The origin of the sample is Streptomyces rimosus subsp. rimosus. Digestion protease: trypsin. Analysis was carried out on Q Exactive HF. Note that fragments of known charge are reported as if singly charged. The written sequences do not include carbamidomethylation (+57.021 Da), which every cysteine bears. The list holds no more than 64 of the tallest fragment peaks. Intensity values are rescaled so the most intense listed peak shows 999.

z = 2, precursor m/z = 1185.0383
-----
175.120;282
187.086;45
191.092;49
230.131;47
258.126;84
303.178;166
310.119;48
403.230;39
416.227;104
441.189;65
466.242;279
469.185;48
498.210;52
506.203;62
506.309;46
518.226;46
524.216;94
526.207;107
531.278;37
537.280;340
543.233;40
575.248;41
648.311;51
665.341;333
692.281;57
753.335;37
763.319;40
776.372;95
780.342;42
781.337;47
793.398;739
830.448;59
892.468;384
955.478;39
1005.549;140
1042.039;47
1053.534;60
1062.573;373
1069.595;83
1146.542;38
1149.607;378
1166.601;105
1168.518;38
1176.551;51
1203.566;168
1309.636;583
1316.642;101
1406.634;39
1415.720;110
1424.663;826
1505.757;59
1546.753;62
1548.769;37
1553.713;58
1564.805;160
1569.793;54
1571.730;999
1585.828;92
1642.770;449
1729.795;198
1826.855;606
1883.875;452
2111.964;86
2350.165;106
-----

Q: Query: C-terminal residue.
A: R (arginine).

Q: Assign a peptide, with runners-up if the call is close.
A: AWGGNGPSAFDCSGLVQQAYQR - 0.99

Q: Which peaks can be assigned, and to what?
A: y1 175.120 | y2 303.178 | y3 466.242 | y4 537.280 | y5 665.341 | y6 793.398 | y7 892.468 | y8 1005.549 | y9 1062.573 | y10 1149.607 | y11 1309.636 | y12 1424.663 | y13 1571.730 | y14 1642.770 | y15 1729.795 | y16 1826.855 | y17 1883.875 | y20 2111.964 | b2 258.126 | b6 543.233 | y5-17 648.311 | y6-17 776.372 | y13-18 1553.713 | b5-17 469.185 | b6-17 526.207 | b9-18 780.342 | a2 230.131 | internal PSAFD 518.226

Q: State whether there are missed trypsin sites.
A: There are none.